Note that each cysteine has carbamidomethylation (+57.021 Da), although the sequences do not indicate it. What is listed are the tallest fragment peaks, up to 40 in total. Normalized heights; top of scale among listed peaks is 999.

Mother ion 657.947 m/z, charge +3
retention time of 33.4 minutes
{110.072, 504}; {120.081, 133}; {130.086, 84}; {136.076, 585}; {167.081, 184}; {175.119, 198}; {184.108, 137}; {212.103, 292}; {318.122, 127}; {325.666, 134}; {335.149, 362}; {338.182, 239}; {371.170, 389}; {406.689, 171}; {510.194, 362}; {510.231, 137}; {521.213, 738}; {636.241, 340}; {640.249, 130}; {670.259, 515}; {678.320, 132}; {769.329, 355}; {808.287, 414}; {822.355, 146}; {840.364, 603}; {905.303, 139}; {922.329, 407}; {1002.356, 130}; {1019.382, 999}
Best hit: SLHGDCVALPNGDDGECR
Probability: 99%
Modifications: only the fixed ones | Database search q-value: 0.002 | Neutral mass: 1970.819 Da | Residues whose order the peaks leave open: S1-H3, G4-D5, G12-D13, G15-E16
Assigned peaks: y9 1019.382, y4 521.213, b8 840.364, b6 670.259, Imm-H 110.072, y7 808.287, y8 922.329, y2 335.149, y9++ 510.194, b7 769.329, y5 636.241, int PN 212.103, b3 338.182, y1 175.119, b8-H2O 822.355, y8-NH3 905.303, b5 510.231, int PN-CO 184.108, y9-NH3 1002.356, y2-NH3 318.122

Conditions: Species: Mus musculus. The digest was prepared with trypsin. The instrument was Q Exactive.